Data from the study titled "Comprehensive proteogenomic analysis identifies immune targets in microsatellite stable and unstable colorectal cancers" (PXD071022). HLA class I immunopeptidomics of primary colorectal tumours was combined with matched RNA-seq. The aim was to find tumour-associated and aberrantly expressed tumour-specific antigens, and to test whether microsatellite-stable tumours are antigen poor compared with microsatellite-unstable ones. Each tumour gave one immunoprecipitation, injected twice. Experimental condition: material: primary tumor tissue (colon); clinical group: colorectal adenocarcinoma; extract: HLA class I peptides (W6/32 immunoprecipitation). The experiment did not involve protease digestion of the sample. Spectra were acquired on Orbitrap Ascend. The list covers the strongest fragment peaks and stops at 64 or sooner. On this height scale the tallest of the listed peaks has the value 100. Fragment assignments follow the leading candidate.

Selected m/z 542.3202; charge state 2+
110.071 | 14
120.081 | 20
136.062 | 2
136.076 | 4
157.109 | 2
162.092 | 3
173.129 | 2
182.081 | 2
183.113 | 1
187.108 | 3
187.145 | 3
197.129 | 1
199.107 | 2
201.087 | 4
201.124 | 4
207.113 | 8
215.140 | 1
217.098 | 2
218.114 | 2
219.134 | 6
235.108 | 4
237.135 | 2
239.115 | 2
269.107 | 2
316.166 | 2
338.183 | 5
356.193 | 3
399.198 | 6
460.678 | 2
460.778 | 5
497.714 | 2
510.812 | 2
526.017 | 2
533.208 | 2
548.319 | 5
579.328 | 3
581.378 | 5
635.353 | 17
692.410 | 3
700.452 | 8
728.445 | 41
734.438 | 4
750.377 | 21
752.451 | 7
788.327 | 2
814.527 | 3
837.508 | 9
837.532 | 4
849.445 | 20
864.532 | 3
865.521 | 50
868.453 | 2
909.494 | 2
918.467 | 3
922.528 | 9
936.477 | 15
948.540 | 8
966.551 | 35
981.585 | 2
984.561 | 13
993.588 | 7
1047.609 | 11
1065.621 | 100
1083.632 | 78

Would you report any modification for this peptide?
None.

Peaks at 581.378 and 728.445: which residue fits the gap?
Gap of 147.067 observed, consistent with residue mass 147.068 for phenylalanine (F).

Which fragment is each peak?
y2 (219.134) | y3 (356.193) | b5 (581.378) | b6 (728.445) | b8 (966.551) | y2-H2O (201.124) | y3-H2O (338.183) | b2-NH3 (237.135) | b8-H2O (948.540) | a6 (700.452) | parent (1083.632) | Imm-H (110.071) | Imm-F (120.081)

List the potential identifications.
RPLTLFHTV
Confidence in the match: almost certain, 98%
Competing matches: none

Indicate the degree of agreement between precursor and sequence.
Taking 542.3191 as the calculated m/z, the error equals +2.0 ppm.

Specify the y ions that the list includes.
y2 and y3.